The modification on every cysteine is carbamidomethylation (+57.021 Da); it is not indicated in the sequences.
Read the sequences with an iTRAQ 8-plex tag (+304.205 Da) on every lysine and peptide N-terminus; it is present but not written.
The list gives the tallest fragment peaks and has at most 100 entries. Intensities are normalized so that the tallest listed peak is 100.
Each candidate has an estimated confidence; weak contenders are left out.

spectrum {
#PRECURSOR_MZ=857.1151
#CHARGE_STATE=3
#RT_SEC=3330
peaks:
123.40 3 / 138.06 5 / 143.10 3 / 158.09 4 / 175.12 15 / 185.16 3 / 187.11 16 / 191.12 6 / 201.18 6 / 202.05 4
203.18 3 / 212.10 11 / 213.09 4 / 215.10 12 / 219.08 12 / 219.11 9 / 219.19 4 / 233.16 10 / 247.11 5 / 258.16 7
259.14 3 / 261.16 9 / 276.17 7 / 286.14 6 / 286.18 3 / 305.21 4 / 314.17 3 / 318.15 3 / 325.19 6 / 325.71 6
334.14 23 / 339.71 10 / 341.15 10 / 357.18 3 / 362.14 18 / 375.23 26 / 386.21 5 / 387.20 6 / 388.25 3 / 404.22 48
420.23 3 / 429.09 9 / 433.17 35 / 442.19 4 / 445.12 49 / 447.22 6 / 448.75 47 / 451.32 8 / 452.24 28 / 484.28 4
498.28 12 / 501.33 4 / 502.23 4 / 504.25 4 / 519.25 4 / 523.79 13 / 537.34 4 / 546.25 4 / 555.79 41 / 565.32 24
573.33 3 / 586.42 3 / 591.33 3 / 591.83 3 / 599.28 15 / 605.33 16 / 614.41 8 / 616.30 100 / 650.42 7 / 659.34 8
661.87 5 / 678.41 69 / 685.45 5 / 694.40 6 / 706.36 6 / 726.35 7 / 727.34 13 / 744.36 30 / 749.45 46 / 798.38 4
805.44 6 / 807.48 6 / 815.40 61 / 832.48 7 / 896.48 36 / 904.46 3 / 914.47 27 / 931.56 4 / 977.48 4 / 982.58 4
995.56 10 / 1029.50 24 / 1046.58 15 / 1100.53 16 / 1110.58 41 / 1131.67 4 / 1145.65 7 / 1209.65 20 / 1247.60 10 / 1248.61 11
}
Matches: {"M(ox)LIAM(ox)VDVIFADVAQPDQTR": "high"}
Chemical formula: C105[13C]7H185N28[15N]O35S2; Intensity explained: 70%; Cleavages seen: 18 of 19; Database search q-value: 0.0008; Observed mass: 2568.323 Da
Explained peaks:
158.09: y1-NH3
175.12: y1
187.11: internal VD-CO
191.12: internal FA-CO
213.09: internal PD
215.10: internal VD
219.08: internal AM(ox)
219.11: internal FA
233.16: internal IF-CO
247.11: internal M(ox)V
258.16: y2-H2O
259.14: y2-NH3
261.16: internal IF
276.17: y2
286.14: internal ADV
305.21: cleaved tag
314.17: internal VDV
318.15: internal AM(ox)V
334.14: internal FAD
341.15: internal QPD
357.18: internal ADVA
362.14: internal M(ox)VD
386.21: y3-H2O
387.20: y3-NH3
404.22: y3
433.17: internal AM(ox)VD
442.19: internal PDQT
447.22: internal IFAD
452.24: b1
501.33: b2-CH4SO
502.23: y4-NH3
519.25: y4
537.34: a2
599.28: y5-NH3
614.41: b3-CH4SO
616.30: y5
650.42: a3
678.41: b3
685.45: b4-CH4SO
726.35: y6-H2O
727.34: y6-NH3
744.36: y6
749.45: b4
798.38: y7-NH3
815.40: y7
832.48: b5-CH4SO
896.48: b5
914.47: y8
931.56: b6-CH4SO
995.56: b6
1029.50: y9
1046.58: b7-CH4SO
1100.53: y10
1110.58: b7
1145.65: b8-CH4SO
1209.65: b8
1247.60: y11
1248.61: y11 isotope

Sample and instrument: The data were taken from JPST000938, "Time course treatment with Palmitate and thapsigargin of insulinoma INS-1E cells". Origin (species): Rattus rattus. Recorded for this sample: material: INS-1E insulinoma cells; strain: INS-1E. The protease used was trypsin. Mass spectrometer LTQ Orbitrap Velos, fragmentation HCD.